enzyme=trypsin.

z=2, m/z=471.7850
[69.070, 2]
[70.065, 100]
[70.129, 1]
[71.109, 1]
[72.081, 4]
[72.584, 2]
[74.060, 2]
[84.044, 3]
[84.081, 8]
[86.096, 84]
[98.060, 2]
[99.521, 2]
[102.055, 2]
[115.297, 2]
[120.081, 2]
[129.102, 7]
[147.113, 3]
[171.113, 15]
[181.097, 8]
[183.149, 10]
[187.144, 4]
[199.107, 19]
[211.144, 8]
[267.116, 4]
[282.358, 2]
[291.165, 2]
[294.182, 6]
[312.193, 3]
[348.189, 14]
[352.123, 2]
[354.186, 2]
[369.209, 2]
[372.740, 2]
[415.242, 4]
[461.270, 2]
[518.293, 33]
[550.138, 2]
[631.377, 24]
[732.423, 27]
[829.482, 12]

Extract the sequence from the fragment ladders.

A precursor at m/z 471.7850 with charge 2+ means a neutral mass of 941.555 Da.

Take water plus a proton (19.018) as the start and read the y series from the C-terminus:
y1 147.113: +128.095 = K
y3 291.165: +144.052 = a gap that could be G + S
y4 348.189: +57.024 = G
y5 461.270: +113.081 = L/I
y6 518.293: +57.023 = G
y7 631.377: +113.084 = L/I
y8 732.423: +101.046 = T
y9 829.482: +97.059 = P
Gap between the last y ion and the whole peptide (MH+): 113.08 = L/I

Reading from the N-terminal end, the b series starts at a proton (1.007):
b2 211.144: +210.137 = a gap that could be L/I + P
b3 312.193: +101.049 = T

Sequence with mass gaps: LPTLGLG<144.052>K. Each L may be isoleucine.

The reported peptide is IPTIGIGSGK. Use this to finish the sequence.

144.052 = SG (calculated 144.053)
Total: 941.555 Da calculated, 941.555 Da from the precursor.

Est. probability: 0.99
Peak assignments:
* 147.113 = y1
* 291.165 = y3
* 348.189 = y4
* 461.270 = y5
* 518.293 = y6
* 631.377 = y7
* 732.423 = y8
* 829.482 = y9
* 415.242 = y9(2+)
* 211.144 = b2
* 312.193 = b3
* 129.102 = y1-H2O
* 294.182 = b3-H2O
* 183.149 = a2
* 171.113 = internal IG
* 181.097 = internal PT-H2O
* 199.107 = internal PT
* 70.065 = imm(P)
* 74.060 = imm(T)
* 84.081 = imm(K-NH3)
* 86.096 = imm(L/I)